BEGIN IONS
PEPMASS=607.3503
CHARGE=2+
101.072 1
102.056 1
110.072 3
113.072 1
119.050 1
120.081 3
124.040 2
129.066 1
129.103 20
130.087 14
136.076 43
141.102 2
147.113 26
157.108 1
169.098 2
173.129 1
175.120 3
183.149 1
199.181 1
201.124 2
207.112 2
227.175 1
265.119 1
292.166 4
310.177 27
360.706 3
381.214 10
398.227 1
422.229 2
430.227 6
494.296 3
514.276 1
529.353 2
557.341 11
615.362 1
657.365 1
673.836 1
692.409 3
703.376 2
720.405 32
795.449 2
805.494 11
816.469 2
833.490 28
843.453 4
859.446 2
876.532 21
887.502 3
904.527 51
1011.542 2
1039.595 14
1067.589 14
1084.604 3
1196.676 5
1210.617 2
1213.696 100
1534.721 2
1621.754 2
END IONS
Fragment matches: 147.113 y1, 310.177 y2, 381.214 y3, 494.296 y4, 657.365 y5, 557.341 b5, 720.405 b6, 360.706 b6++, 833.490 b7, 904.527 b8, 1067.589 b9, 129.103 y1-H2O, 130.087 y1-NH3, 292.166 y2-H2O, 703.376 b6-NH3, 816.469 b7-NH3, 887.502 b8-NH3, 692.409 a6, 805.494 a7, 876.532 a8, 1039.595 a9, 1213.696 prec, 136.076 Y immonium
Sequences that fit:
1) RLTSVYLAYK	99%
PTMs: none | Formula: C57H92N14O15 | Theoretical neutral mass: 1212.6867 Da | Precursor error: -0.5 ppm | Matched intensity: 86% | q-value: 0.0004 | Source protein: Acidic phosphatase, putative (Tb05.30F7.630, Q57VF1) | Position in protein: 282-291

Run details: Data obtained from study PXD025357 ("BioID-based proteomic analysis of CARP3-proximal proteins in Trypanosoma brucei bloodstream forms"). Derived from Trypanosoma brucei. Proteins were cut into peptides with trypsin. The peptides were measured on Q Exactive. Processing: isotope clusters collapsed and converted to charge 1; other peaks left as measured.